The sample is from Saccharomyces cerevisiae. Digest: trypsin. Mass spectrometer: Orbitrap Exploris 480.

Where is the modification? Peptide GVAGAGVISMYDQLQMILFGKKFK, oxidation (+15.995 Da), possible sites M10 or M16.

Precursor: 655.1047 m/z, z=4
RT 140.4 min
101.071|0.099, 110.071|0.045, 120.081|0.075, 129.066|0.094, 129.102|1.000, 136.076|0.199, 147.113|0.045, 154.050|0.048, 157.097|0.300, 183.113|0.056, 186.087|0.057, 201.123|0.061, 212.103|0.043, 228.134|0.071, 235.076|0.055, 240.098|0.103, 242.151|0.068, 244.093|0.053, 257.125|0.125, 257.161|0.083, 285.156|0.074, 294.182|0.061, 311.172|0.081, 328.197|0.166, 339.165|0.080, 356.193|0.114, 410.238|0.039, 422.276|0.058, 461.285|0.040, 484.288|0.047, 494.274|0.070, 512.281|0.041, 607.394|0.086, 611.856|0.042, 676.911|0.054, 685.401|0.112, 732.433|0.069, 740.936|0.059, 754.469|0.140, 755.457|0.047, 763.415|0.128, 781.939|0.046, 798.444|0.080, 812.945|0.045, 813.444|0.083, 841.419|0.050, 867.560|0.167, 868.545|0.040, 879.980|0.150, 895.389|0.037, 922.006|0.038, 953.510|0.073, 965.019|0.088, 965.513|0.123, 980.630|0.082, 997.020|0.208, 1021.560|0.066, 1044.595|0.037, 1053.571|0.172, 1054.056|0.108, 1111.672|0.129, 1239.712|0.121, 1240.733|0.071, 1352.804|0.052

The observation of y14^2 at 879.980, y9 at 1111.672 and y10 at 1239.712 is consistent with M10 and inconsistent with M16. The site is M10, that is, GVAGAGVISM(ox)YDQLQMILFGKKFK.

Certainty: very strong, 99%
Ions assigned: y1 = 147.113 | y2 = 294.182 | y3 = 422.276 | y5 = 607.394 | y6 = 754.469 | y8 = 980.630 | y9 = 1111.672 | y10 = 1239.712 | y11 = 1352.804 | y11^2 = 676.911 | y12^2 = 740.936 | y13^2 = 798.444 | y14^2 = 879.980 | y15^2 = 953.510 | y16^2 = 997.020 | y17^2 = 1053.571 | b2 = 157.097 | b3 = 228.134 | b4 = 285.156 | b5 = 356.193 | b7 = 512.281 | y10-NH3^2 = 611.856 | y12-NH3^2 = 732.433 | y16-CH4SO^2 = 965.019 | y17-CH4SO^2 = 1021.560 | b7-H2O = 494.274 | b10-H2O = 841.419 | a2 = 129.102 | a4 = 257.161 | a5 = 328.197 | a7 = 484.288 | internal AG = 129.066 | internal IS-H2O = 183.113 | internal GAG = 186.087 | internal IS = 201.123 | internal SM(ox) = 235.076 | internal QL = 242.151 | internal DQ = 244.093 | internal AGAG = 257.125 | internal FGKK = 461.285 | imm Q = 101.071 | imm F = 120.081 | imm Y = 136.076 | y16-CH4SO^2 13C = 965.513